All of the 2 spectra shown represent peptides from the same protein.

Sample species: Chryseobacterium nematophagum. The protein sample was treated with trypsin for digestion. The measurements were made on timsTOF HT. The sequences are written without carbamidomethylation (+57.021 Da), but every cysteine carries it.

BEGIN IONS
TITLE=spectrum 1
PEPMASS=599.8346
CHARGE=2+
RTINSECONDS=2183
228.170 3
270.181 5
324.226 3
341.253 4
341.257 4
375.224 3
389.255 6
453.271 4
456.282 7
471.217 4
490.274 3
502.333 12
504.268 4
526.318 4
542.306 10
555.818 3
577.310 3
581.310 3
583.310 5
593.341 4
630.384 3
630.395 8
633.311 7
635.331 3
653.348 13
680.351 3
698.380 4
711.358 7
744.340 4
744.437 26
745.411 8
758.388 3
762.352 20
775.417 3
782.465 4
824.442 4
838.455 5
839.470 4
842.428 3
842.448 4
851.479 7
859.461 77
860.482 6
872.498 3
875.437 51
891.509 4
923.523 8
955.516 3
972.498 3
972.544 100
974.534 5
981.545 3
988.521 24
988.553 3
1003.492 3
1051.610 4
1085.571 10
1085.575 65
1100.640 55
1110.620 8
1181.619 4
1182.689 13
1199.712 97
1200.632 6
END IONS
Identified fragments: 324.226: b3, 375.224: y3, 504.268: y4, 633.311: y5, 744.340: y6-H2O, 762.352: y6, 824.442: b7, 875.437: y7, 988.521: y8, 1085.571: y9
Rank 1: IPIIQ[Deamidated]EEVEK (firm)

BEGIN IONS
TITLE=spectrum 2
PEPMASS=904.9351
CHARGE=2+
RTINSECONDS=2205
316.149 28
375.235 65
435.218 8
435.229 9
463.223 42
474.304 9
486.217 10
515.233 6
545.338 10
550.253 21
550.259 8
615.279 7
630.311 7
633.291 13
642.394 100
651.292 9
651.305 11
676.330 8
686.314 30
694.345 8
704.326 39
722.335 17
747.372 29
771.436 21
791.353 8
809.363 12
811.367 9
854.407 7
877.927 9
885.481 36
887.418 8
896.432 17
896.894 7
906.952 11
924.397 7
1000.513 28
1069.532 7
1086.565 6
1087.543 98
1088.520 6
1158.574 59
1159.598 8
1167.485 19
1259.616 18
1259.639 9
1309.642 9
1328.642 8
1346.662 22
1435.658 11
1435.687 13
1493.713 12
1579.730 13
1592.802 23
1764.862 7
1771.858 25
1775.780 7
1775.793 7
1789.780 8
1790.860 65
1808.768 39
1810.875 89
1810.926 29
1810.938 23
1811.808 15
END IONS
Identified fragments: 316.149: b3, 375.235: y3, 463.223: b4, 474.304: y4, 545.338: y5, 550.253: b5, 630.311: y12^2, 633.291: b6-H2O, 642.394: y6, 651.305: b6, 694.345: a7, 704.326: b7-H2O, 722.335: b7, 747.372: y14^2, 771.436: y7, 791.353: b8-H2O, 809.363: b8, 885.481: y8, 896.432: precursor-NH3^2, 924.397: b9, 1000.513: y9, 1069.532: y10-H2O, 1087.543: y10, 1158.574: y11, 1167.485: b11, 1259.616: y12, 1328.642: y13-H2O, 1346.662: y13, 1493.713: y14, 1592.802: y15
Rank 1: SEVFSTASDNQ[Deamidated]PAVSIR (firm)

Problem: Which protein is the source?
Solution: Chaperone protein DnaK (dnaK, A0A3M7LBM4).

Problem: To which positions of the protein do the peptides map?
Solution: IPIIQEEVEK (340-349), SEVFSTASDNQPAVSIR (417-433).

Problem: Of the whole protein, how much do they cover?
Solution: 27 of 630 residues covered (4%).